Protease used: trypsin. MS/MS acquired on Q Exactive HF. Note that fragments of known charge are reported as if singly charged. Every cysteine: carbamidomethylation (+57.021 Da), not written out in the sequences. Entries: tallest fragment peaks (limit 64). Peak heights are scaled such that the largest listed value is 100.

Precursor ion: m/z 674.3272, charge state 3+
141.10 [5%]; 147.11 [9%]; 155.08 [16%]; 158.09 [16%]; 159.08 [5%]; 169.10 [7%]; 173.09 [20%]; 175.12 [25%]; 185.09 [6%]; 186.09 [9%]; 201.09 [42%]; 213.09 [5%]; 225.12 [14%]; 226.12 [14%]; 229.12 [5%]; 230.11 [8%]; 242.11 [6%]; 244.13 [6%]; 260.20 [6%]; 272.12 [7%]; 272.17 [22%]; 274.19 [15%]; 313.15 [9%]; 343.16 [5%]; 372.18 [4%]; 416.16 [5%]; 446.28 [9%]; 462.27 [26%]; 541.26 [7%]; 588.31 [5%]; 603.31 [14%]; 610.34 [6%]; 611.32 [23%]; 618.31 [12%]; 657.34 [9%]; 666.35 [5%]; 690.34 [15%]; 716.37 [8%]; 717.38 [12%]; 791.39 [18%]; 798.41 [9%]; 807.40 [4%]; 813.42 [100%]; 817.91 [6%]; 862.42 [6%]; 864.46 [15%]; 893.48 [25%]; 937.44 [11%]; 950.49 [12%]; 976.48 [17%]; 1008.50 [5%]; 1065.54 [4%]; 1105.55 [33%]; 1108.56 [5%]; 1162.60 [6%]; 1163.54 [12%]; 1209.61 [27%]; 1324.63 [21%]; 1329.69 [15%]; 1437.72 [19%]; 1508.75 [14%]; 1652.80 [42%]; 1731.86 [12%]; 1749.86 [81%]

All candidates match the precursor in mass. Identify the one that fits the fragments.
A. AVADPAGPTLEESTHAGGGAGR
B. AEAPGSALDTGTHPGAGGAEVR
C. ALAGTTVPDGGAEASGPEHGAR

B fits best. Looking at matched b and y ions, we get 2 for A, 16 for B and 2 for C.

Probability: 0.99
Annotation: {"AP-CO internal": 141.10, "PG internal": 155.08, "y1-NH3": 158.09, "SA internal": 159.08, "AP internal": 169.10, "a2": 173.09, "y1": 175.12, "GAG internal": 186.09, "b2": 201.09, "APG internal": 226.12, "LD internal": 229.12, "PGS internal": 242.11, "a3": 244.13, "b3": 272.12, "y2": 274.19, "APGS internal": 313.15, "PGSALD internal": 541.26, "y6": 588.31, "y8": 716.37, "y17^2": 798.41, "y9": 813.42, "y18-H2O^2": 817.91, "y10": 950.49, "y12": 1108.56, "y13": 1209.61, "y14": 1324.63, "y15": 1437.72, "y16": 1508.75, "y18": 1652.80, "y19-H2O": 1731.86, "y19": 1749.86}